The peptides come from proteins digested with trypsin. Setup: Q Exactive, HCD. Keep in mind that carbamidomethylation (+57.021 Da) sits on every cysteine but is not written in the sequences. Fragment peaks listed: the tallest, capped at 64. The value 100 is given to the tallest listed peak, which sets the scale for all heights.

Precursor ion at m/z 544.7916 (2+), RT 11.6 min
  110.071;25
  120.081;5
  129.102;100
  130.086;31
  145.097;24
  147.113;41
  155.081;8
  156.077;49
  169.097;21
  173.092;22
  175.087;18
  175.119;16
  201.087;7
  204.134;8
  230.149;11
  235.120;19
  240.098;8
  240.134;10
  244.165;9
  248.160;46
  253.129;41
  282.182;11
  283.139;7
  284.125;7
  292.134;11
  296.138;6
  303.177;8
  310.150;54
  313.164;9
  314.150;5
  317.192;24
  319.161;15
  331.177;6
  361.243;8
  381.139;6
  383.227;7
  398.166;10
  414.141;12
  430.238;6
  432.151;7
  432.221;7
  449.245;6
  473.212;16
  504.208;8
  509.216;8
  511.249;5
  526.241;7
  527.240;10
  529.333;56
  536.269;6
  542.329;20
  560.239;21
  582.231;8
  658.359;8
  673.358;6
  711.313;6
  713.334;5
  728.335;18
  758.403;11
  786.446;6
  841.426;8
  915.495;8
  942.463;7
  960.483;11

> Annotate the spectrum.
147.113 y1 +K; 248.160 y2 +T; 361.243 y3 +I; 529.333 y5 +PA; 758.403 y7 +ND; 960.483 y8 +W[+15.9949]; 331.177 b2 +KW[+15.9949]; 560.239 b4 +ND; 728.335 b6 +PA; 841.426 b7 +I; 942.463 b8 +T; 129.102 y1-H2O; 130.086 y1-NH3; 230.149 y2-H2O; 313.164 b2-H2O; 314.150 b2-NH3; 711.313 b6-NH3; 303.177 a2; 536.269 precursor-NH3^2+; 282.182 PAI internal; 284.125 DPA internal; 383.227 PAIT internal; 398.166 NDPA internal; 432.151 W[+15.9949]ND internal

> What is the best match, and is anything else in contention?
KW[+15.9949]NDPAITK (confidence 0.90)

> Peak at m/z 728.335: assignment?
You are looking at b6 at m/z 728.335, which corresponds to the first 6 residues (KWNDPA), charge 1+.

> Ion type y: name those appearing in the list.
y1, y2, y3, y5, y7 and y8.

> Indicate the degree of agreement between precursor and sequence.
The expected m/z is 544.7904, making the error +2.2 ppm.